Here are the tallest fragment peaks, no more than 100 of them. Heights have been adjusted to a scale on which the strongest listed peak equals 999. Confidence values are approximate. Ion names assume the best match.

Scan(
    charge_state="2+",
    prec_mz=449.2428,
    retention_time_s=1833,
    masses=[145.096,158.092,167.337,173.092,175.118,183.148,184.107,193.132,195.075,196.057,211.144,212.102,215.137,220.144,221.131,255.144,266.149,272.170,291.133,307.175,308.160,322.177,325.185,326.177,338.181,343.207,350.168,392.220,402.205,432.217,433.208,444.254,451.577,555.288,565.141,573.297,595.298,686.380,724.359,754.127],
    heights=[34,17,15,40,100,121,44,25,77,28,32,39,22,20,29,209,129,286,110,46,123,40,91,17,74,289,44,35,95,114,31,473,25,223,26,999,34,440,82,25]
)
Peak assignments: [(175.118, "y1"), (272.170, "y2"), (343.207, "y3"), (444.254, "y4"), (573.297, "y5"), (686.380, "y6"), (392.220, "y7++"), (212.102, "b2"), (325.185, "b3"), (158.092, "y1-NH3"), (255.144, "y2-NH3"), (326.177, "y3-NH3"), (195.075, "b2-NH3"), (307.175, "b3-H2O"), (308.160, "b3-NH3"), (184.107, "a2"), (145.096, "int TA-CO"), (173.092, "int TA"), (183.148, "int PI-CO"), (211.144, "int PI")]
Peptide matches:
  NPIETAPR (confidence 0.99)
PTMs: none | Explained intensity: 75% | Bonds covered: 7 of 7 | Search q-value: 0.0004

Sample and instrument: The sample analysed here came from Arabidopsis thaliana. Proteolytic enzyme: trypsin.